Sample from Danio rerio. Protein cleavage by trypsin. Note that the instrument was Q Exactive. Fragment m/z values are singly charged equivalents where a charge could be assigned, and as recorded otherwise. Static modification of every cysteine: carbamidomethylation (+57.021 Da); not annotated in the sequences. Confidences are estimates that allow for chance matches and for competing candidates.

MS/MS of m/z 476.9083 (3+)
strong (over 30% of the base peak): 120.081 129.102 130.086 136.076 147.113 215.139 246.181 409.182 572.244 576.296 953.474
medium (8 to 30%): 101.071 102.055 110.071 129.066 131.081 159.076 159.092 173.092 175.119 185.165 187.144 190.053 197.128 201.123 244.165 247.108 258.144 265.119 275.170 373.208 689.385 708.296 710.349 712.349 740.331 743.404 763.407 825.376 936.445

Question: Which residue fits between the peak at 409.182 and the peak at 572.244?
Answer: The two peaks differ by 163.062; this matches tyrosine (Y), residue mass 163.063.

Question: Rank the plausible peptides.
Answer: [Acetyl]-THQYPALTAEQK, 99%

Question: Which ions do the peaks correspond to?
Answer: imm(Q) 101.071, imm(E) 102.055, imm(H) 110.071, y1-18 129.102, y1-17 130.086, imm(Y) 136.076, y1 147.113, y2-17 258.144, y2 275.170, b3 409.182, b4 572.244, y5 576.296, y6 689.385, b6 740.331, b8-18 936.445

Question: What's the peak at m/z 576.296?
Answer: The annotation at m/z 576.296 is y5, which stands for the last 5 residues (TAEQK), charge 1+.

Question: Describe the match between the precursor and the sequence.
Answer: The m/z calculates to 476.9088, so the error is -1.0 ppm.